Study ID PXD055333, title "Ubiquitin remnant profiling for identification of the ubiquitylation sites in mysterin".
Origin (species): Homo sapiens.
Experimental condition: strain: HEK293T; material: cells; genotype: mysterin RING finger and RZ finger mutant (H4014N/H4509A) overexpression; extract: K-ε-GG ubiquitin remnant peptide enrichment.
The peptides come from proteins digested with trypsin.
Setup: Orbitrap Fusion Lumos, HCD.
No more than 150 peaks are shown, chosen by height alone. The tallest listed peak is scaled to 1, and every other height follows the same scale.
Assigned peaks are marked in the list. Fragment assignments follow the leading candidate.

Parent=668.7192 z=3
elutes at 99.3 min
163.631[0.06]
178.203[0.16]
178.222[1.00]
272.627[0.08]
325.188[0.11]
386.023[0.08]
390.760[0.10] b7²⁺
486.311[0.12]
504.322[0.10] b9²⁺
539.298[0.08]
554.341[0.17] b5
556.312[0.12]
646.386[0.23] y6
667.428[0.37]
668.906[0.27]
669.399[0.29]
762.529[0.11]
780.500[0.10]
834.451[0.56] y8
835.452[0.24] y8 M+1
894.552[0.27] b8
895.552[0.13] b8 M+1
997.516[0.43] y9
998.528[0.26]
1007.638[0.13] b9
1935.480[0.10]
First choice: RVANILINLYGMTAVLSR (90%)
Molecular formula: C89H154N26O24S | Mass error: +0.4 ppm | Intensity explained: 41% | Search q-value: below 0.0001 | Source protein: Complex I assembly factor ACAD9, mitochondrial (ACAD9, Q9H845)